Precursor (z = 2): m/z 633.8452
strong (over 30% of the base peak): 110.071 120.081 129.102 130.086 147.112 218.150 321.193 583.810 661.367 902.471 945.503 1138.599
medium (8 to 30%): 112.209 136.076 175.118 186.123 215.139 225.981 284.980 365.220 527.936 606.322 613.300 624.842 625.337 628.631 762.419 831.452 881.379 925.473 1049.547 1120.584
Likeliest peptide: KGGVYTPGAAFAK
Match probability: 0.99
Competing matches: none
Modified residues: none | Elemental formula: C59H91N15O16 | Calculated mass: 1265.6768 Da | Mass error: -0.8 ppm | Intensity explained: 65% | Cleavages seen: 9 of 12 | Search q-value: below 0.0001 | Neutral mass: 1265.676 Da
Ion assignments:
129.102 → y1-H2O
120.081 → F immonium
147.112 → y1
661.367 → y7
902.471 → b10
1138.599 → y12
218.150 → y2
130.086 → y1-NH3
925.473 → y9
1120.584 → b12
136.076 → Y immonium
762.419 → y8
606.322 → b6
625.337 → precursor-NH3^2
624.842 → precursor-H2O^2
365.220 → y3
186.123 → b2
1049.547 → b11
831.452 → b9

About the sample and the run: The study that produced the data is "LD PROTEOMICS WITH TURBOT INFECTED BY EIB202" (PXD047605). Biological source: Scophthalmus maximus. Peptides were produced with trypsin as the protease. The fragmentation method was HCD, and the measurements were made on Q Exactive HF.